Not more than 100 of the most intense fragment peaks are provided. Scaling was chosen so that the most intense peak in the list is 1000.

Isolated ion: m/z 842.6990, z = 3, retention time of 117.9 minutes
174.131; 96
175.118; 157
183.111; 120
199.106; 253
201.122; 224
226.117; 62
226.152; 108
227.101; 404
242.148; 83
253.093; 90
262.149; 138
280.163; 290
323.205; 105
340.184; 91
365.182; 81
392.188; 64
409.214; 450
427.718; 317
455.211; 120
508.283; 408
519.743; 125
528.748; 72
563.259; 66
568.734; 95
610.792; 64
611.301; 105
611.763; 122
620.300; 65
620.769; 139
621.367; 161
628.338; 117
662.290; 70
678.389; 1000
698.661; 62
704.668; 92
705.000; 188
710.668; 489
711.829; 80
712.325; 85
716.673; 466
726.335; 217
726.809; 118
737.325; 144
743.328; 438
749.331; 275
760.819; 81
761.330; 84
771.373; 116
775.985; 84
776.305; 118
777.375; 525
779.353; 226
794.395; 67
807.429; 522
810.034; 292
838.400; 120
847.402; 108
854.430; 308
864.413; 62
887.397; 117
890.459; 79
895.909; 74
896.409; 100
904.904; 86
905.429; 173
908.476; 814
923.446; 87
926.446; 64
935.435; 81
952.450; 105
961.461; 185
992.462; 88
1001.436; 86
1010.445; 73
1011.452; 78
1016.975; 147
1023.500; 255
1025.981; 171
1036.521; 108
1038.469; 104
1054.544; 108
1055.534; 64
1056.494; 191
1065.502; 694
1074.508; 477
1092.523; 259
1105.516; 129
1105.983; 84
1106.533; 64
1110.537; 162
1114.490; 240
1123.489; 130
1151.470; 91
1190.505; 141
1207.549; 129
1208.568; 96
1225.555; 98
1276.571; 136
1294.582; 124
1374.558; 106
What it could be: {"S(ph)LPELDRDKSDS(ph)DTEGLVFSR": "55%", "S(ph)LPELDRDKS(ph)DSDTEGLVFSR": "40%"}
Too few site-determining ions to place the modification firmly.
Interpreted peaks, taking the likeliest candidate:
* 175.12 = y1
* 183.11 = b2-H3PO4
* 199.11 = int PE-CO
* 227.10 = int PE
* 253.09 = a2
* 262.15 = y2
* 280.16 = b3-H3PO4
* 340.18 = int LPE
* 392.19 = y3-NH3
* 409.21 = y3
* 455.21 = int PELD
* 508.28 = y4
* 621.37 = y5
* 678.39 = y6
* 726.34 = int PELDRD
* 749.33 = y19^3
* 807.43 = y7
* 810.03 = prec-H3PO4^3
* 847.40 = y15-H3PO4^2
* 890.46 = y8-H2O
* 908.48 = y8
* 961.46 = y17-H3PO4^2
* 1001.44 = y17-H2O^2
* 1010.45 = y17^2
* 1023.50 = y9
* 1025.98 = y18-H3PO4^2
* 1074.51 = y19-H3PO4^2
* 1092.52 = y10-H3PO4
* 1114.49 = y19-H2O^2
* 1123.49 = y19^2
* 1190.51 = y10
* 1207.55 = y11-H3PO4
* 1294.58 = y12-H3PO4
* 1374.56 = y12-H2O

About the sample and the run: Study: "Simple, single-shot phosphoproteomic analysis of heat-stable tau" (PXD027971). Organisms in this study: Macaca mulatta and Rattus norvegicus. Sample details: material: dorsolateral prefrontal cortex; time: 25.3 years of age; age group: aged; extract: heat-stable fraction, TiO2 phosphopeptide enrichment. Proteolytic enzyme: trypsin. The spectra were recorded on Q Exactive.